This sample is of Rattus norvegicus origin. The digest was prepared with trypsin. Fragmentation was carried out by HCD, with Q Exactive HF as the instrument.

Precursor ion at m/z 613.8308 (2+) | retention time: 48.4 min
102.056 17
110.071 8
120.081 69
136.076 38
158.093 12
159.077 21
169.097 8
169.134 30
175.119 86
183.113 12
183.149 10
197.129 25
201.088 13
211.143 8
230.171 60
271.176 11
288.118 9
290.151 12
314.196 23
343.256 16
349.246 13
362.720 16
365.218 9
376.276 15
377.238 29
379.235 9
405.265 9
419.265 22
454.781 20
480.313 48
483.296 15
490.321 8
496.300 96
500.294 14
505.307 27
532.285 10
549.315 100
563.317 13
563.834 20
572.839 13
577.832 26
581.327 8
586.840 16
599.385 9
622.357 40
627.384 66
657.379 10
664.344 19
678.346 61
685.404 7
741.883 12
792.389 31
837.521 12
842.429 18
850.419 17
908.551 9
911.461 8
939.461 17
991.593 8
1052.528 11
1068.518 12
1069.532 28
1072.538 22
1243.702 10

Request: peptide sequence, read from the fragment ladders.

Precursor m/z = 613.8308, charge = 2+, neutral mass = 1225.647 Da.

y ladder (C-terminus first), start = water + proton (19.018):
y1 175.119: +156.101 = R
y? 549.315: +374.196 = a stretch of undetermined residues
y? 664.344: +115.029 = a mass that would fit D
y? 850.419: +186.075 = W
Between the last y ion and the whole peptide (MH+): 376.24 = F with the terminal +229.16

b ladder from the N-terminus, baseline proton = 1.007:
b1 377.238: +376.231 = F with the terminal +229.16
b2 563.317: +186.079 = W
b3 678.346: +115.029 = a mass that would fit D
b4 792.389: +114.043 = N
b5 939.461: +147.072 = F
b6 1052.528: +113.067 = L/I
The last b ion falls 156.12 short of MH+ minus water, which corresponds to R

Putting the steps together: [+229.1629]-FW[115.029 Da]NFLR. This is not a full sequence. L is written for L/I.

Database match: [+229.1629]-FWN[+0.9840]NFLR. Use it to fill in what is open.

115.029: N[+0.9840], 115.027 by calculation
The peptide's calculated mass is 1225.645 Da.

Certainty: 0.99
Fragment annotation: 120.081 imm F; 158.093 y1-NH3; 175.119 y1; 230.171 cleaved tag; 271.176 y2-NH3; 349.246 a1; 377.238 b1; 532.285 y4-NH3; 549.315 y4; 563.317 b2; 664.344 y5; 678.346 b3; 792.389 b4; 850.419 y6; 911.461 a5; 939.461 b5; 1052.528 b6